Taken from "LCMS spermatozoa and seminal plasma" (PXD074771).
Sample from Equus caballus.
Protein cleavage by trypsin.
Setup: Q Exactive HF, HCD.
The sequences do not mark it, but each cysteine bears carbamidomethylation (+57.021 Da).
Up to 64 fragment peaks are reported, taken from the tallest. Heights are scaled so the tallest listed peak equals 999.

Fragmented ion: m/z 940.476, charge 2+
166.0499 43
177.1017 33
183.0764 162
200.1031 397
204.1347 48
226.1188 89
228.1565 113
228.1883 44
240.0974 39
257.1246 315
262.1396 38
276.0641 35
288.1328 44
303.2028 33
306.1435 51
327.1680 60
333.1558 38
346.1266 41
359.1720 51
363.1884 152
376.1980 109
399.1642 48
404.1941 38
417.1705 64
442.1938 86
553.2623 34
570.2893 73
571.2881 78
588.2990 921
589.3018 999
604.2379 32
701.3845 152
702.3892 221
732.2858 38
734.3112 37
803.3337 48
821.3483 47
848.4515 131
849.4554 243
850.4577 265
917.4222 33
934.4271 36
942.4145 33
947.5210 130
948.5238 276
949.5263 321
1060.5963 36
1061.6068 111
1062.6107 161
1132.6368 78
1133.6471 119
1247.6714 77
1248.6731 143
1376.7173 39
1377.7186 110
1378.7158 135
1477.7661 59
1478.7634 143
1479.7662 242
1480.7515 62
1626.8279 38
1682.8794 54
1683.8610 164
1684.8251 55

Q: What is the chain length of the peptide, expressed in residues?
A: Peptide length = 17 residues.

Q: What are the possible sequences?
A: AQGFTEDAIVFLPQTDK
Est. probability: 0.99

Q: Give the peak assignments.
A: y2 at 262.1396, y3 at 363.1884, y5 at 588.2990, y6 at 701.3845, y7 at 848.4515, y8 at 947.5210, y9 at 1060.5963, b2 at 200.1031, b3 at 257.1246, b4 at 404.1941, y5-H2O at 570.2893, b2-NH3 at 183.0764, b3-NH3 at 240.0974, b7-NH3 at 732.2858, a4 at 376.1980, internal GFT-H2O at 288.1328, internal GFT at 306.1435, internal PQT at 327.1680, internal QGF at 333.1558, internal TED at 346.1266, internal PQTD at 442.1938

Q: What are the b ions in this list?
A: b2, b3 and b4.

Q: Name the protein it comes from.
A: Prostaglandin-H2 D-isomerase (PTGDS, O97921), residues 172 to 188.